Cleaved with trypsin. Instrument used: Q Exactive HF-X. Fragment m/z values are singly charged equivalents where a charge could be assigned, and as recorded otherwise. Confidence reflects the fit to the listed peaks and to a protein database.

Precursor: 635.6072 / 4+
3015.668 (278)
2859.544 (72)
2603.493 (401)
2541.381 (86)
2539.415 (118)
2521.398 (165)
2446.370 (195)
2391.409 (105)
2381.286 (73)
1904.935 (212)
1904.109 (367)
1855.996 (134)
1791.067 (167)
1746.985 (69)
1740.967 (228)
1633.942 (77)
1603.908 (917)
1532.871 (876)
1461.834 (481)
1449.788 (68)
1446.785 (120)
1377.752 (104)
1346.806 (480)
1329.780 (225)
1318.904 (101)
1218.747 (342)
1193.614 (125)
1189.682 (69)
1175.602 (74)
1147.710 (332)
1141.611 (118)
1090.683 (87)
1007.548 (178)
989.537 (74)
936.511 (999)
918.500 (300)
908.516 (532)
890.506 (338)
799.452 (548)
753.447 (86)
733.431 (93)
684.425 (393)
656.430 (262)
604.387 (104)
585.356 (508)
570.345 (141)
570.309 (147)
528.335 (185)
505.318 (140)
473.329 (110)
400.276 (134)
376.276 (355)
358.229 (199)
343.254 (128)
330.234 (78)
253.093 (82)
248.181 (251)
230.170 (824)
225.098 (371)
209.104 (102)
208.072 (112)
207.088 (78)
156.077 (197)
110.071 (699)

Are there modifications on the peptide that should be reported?
Yes, the peptide has a TMT 6/10/11-plex tag on the N-terminus, deamidation on N6, a TMT 6/10/11-plex tag on K14 and a TMT 6/10/11-plex tag on K18.

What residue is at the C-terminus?
It is lysine (K).

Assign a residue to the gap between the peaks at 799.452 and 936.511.
For a gap of 137.059, the match is histidine (H), with residue mass 137.059.

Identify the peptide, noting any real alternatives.
(+229.16)-LGQGVN(+0.98)HAADQAGK(+229.16)EVEK(+229.16), almost certain

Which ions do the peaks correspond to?
imm(H) = 110.071 | int. HA = 209.104 | int. N(+0.98)H-CO = 225.098 | cleaved tag = 230.170 | int. N(+0.98)H = 253.093 | b_1 = 343.254 | y_1 = 376.276 | b_2 = 400.276 | y_2 = 505.318 | b_3 = 528.335 | b_4 = 585.356 | y_3 = 604.387 | a_5 = 656.430 | b_5 = 684.425 | y_4 = 733.431 | b_6 = 799.452 | a_7 = 908.516 | b_7-H2O = 918.500 | b_7 = 936.511 | b_8-H2O = 989.537 | b_8 = 1007.548 | y_5 = 1090.683 | y_6 = 1147.710 | b_10-H2O = 1175.602 | b_10 = 1193.614 | y_7 = 1218.747 | y_8-NH3 = 1329.780 | y_8 = 1346.806 | y_9 = 1461.834 | y_10 = 1532.871 | y_11 = 1603.908 | y_12 = 1740.967 | y_13 = 1855.996 | parent = 2539.415

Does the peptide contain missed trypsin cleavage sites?
Yes, 1; the enzyme did not cut after K14.

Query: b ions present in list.
b1, b2, b3, b4, b5, b6, b7, b8 and b10.

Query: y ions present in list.
y1, y2, y3, y4, y5, y6, y7, y8, y9, y10, y11, y12 and y13.

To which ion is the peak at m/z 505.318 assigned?
The identity of the m/z 505.318 peak is y_2: the last 2 residues (EK), charge 1+.